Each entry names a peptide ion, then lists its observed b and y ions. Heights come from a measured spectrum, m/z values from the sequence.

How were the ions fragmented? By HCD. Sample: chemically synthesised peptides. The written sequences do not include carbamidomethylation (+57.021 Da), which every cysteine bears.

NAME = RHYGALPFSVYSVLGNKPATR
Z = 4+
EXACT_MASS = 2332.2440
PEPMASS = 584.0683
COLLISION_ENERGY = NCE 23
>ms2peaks
175.119,11 y1
229.119,29 b3^2
257.630,19 b4^2
293.148,144 b5^2
294.167,7 b2
349.690,343 b6^2
398.217,95 b7^2
402.559,10 y11^3
428.754,18 y8^2
431.224,10 b11^3
444.257,44 y4
464.593,8 y13^3
471.751,74 b8^2
478.288,23 y9^2
493.258,8 b13^3
515.267,45 b9^2
521.804,74 y10^2
545.967,999 y15^3
564.801,25 b10^2
585.289,312 b5
603.336,258 y11^2
646.333,24 b11^2
652.870,108 y12^2
689.849,10 b12^2
696.386,373 y13^2
698.373,593 b6
726.388,12 y20^3
743.416,36 y7
769.920,287 y14^2
818.446,780 y15^2
856.500,19 y8
942.494,15 b8
1205.664,11 y11

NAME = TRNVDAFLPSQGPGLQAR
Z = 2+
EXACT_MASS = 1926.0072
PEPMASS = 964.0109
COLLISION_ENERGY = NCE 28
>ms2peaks
175.119,152 y1
246.156,35 y2
258.156,72 b2
372.199,59 b3
471.267,40 b4
586.294,999 b5
657.331,46 b6
698.394,62 y7
778.415,168 y15^2
804.400,59 b7
835.436,113 y16^2
917.484,217 b8
1010.538,299 y10
1123.622,77 y11
1229.627,101 b11
1270.690,40 y12
1286.649,32 b12
1341.727,441 y13
1456.754,67 y14
1555.823,51 y15

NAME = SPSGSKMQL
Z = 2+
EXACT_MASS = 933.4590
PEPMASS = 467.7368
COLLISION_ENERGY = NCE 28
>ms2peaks
132.102,152 y1
185.092,568 b2
272.124,42 b3
402.189,110 b8^2
424.221,999 y8^2
544.273,52 b6
663.349,306 y6
675.313,59 b7
750.381,931 y7
803.372,95 b8

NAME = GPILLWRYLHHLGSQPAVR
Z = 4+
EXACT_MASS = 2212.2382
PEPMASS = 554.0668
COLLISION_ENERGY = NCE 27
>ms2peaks
155.081,293 b2
175.119,93 y1
221.642,138 y4^2
268.166,139 b3
442.277,480 y4
482.770,217 y9^2
551.299,66 y10^2
573.978,195 y14^3
591.330,174 b15^3
611.673,480 y15^3
649.367,999 y16^3
687.062,787 y17^3
693.893,88 b11^2
714.389,235 y7
822.462,78 b14^2
827.473,86 y8
886.491,127 b15^2

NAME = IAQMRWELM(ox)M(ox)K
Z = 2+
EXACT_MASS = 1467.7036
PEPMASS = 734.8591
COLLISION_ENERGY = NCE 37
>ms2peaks
147.113,786 y1
185.128,405 b2
294.148,333 y2
313.187,491 b3
441.184,56 y3
444.228,127 b4
458.229,128 b7^2
514.771,67 b8^2
588.289,42 b9^2
600.329,280 b5
786.408,90 b6
915.451,999 b7
1028.535,710 b8
1175.570,116 b9